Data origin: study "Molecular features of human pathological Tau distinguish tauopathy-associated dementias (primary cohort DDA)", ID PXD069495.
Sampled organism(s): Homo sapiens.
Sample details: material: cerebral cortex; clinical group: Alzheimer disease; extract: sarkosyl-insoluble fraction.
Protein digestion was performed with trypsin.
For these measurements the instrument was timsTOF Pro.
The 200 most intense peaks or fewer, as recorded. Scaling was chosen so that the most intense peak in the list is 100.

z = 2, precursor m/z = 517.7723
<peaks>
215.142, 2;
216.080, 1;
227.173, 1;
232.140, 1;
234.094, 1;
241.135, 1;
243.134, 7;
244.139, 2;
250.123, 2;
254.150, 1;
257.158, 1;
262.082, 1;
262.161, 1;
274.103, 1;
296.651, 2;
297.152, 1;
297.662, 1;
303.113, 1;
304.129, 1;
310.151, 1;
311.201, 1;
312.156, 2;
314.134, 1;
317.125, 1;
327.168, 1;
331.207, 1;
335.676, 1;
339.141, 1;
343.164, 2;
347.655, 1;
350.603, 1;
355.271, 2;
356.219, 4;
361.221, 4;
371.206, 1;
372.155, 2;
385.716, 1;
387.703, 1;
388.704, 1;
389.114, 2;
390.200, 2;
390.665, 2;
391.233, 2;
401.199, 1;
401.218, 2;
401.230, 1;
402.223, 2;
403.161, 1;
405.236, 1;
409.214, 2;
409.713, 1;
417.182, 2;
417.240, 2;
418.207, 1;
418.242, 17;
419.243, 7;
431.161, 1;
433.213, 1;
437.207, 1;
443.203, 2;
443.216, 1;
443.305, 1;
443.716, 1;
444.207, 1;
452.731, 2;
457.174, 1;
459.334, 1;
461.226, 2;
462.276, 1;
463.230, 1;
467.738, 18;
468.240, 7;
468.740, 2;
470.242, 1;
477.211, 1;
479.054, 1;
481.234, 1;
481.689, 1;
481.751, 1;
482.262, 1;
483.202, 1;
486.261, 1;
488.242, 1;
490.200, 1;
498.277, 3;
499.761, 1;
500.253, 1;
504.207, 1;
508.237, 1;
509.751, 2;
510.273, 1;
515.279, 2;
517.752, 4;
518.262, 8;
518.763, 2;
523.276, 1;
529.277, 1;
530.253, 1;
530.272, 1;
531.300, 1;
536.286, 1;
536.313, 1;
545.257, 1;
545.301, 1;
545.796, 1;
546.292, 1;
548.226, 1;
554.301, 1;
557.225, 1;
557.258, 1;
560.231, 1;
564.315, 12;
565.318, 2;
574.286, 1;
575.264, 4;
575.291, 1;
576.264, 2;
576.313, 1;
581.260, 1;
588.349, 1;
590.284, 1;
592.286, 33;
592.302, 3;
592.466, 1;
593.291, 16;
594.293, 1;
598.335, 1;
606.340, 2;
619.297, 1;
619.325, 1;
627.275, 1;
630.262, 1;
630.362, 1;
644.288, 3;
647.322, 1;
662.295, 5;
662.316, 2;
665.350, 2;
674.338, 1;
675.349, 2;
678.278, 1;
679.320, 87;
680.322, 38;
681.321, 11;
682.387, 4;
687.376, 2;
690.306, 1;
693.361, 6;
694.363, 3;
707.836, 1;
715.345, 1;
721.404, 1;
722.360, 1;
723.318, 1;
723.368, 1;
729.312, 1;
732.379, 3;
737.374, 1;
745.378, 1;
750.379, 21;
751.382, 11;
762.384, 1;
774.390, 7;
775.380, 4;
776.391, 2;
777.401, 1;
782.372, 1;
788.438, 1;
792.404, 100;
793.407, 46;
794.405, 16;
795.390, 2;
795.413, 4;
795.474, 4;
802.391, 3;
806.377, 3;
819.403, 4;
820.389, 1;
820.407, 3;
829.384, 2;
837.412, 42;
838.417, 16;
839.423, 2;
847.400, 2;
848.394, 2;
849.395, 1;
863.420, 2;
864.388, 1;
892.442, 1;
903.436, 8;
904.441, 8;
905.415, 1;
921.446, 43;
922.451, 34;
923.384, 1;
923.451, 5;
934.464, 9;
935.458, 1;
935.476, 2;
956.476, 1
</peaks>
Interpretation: IELSC(+71.04)GSVR, 99%
Modifications: propionamide on C5
Formula: C42H75N13O15S
Theoretical neutral mass: 1033.5226 Da
Mass error: +7.2 ppm
Share of listed intensity explained: 58%
Precursor neutral mass: 1033.530 Da
Specificity: one end was not made by the enzyme
Order taken from the database: S7-R9
Annotation:
a2 215.142
b2 243.134
b2 iso1 244.139
y2-NH3 257.158
y5 2+ 296.651
y5 2+ iso1 297.152
b3 356.219
y3 361.221
y7-H2O 2+ 387.703
y4-NH3 401.218
y4 418.242
y4 iso1 419.243
y8 2+ 461.226
y5-NH3 575.264
y5-NH3 iso1 576.264
y5 592.286
y5 iso1 593.291
y5 iso2 594.293
y6-NH3 662.295
y6 679.320
y6 iso1 680.322
y6 iso2 681.321
y7-H2O 774.390
y7-NH3 775.380
y7 792.404
y7 iso1 793.407
y7 iso2 794.405
y7 iso3 795.413
y8-H2O 903.436
y8-H2O iso1 904.441
y8 921.446
y8 iso1 922.451
y8 iso2 923.451